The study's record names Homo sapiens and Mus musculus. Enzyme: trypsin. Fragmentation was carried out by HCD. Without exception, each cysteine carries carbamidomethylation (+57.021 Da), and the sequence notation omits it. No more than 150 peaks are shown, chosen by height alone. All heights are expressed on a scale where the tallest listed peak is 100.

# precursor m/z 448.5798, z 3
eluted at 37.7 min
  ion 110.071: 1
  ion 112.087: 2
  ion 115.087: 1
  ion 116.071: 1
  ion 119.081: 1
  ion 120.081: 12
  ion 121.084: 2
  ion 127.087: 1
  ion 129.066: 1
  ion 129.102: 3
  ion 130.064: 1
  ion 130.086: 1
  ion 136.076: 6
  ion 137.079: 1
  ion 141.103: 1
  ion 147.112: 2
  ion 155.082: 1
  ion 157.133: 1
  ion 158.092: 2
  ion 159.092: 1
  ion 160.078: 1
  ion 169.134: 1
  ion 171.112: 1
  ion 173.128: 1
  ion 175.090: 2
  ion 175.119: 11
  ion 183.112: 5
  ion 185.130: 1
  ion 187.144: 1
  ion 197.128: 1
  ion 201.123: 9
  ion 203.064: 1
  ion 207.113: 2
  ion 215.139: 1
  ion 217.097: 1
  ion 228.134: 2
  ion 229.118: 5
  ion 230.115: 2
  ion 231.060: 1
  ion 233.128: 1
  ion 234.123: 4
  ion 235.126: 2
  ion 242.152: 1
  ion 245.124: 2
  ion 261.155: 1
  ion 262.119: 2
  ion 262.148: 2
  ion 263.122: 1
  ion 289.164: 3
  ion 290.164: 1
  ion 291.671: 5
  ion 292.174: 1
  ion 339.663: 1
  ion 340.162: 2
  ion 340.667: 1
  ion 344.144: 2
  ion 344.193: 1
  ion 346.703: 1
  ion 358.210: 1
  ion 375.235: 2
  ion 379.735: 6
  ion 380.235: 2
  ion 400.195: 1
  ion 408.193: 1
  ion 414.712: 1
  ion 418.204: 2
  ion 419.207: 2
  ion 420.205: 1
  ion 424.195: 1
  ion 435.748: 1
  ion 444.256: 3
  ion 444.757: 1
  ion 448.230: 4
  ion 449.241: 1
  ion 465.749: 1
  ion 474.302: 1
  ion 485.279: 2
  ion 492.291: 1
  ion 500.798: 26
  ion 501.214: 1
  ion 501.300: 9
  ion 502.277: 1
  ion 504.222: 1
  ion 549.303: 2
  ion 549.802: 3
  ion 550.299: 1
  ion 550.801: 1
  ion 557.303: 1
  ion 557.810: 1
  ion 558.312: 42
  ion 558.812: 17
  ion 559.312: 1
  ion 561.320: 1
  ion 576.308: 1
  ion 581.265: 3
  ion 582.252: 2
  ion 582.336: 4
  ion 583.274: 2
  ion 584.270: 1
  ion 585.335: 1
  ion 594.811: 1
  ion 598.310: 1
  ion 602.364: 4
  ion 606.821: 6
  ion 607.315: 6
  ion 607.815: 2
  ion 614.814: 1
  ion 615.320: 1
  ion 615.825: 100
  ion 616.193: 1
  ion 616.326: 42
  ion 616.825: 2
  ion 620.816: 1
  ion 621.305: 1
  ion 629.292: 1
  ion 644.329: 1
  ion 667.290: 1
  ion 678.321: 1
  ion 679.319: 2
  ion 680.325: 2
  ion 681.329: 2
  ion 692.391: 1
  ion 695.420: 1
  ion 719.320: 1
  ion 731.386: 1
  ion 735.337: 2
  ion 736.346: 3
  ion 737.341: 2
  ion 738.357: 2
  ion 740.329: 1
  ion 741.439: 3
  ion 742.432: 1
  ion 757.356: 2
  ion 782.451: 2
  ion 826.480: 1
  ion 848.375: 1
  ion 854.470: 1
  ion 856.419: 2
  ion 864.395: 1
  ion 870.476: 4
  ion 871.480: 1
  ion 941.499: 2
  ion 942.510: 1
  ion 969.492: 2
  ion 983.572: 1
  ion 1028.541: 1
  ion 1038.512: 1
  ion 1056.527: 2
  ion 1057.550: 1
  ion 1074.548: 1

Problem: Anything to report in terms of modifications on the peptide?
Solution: None.

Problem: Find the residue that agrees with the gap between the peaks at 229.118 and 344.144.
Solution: The observed gap, 115.026, agrees with the residue mass of aspartate (D), 115.027.

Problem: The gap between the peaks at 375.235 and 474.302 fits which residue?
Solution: Gap 99.067: valine (V), residue mass 99.068.

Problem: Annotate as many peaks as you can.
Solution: y1 +R 175.119, y2 +S 262.148, y3 +L 375.235, y4 +V 474.302, y5 +Q 602.364, y6++ +R 379.735, y7++ +E 444.256, y8++ +L 500.798, y9++ +D 558.312, y10++ +D 615.825, b2 +ID 229.118, b3 +D 344.144, b8 969.492, y1-NH3 158.092, y2-NH3 245.124, y3-NH3 358.210, y5-NH3 585.335, y6-NH3 741.439, y7-NH3 870.476, y9-H2O++ 549.303, y9-NH3++ 549.802, y10-H2O++ 606.821, y10-NH3++ 607.315, b10-H2O++ 576.308, a2 201.123, a8 941.499, int. DD-CO 203.064, int. QV 228.134, int. DD 231.060, Imm-R-NH3 112.087, y6++ M+1 380.235, y7++ M+1 444.757, y8++ M+1 501.300, y9-NH3++ M+1 550.299, y9-NH3++ M+2 550.801, y9++ M+1 558.812, y9++ M+2 559.312, y10-NH3++ M+1 607.815, y10++ M+1 616.326, y10++ M+2 616.825, y7-NH3 M+1 871.480, a8 M+1 942.510

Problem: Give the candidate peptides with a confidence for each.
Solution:
1. IDDLERQVLSR: 0.99

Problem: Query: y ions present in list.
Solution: y1, y2, y3, y4, y5, y6, y7, y8, y9 and y10.

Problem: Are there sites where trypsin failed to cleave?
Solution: The sequence shows 1: after R6.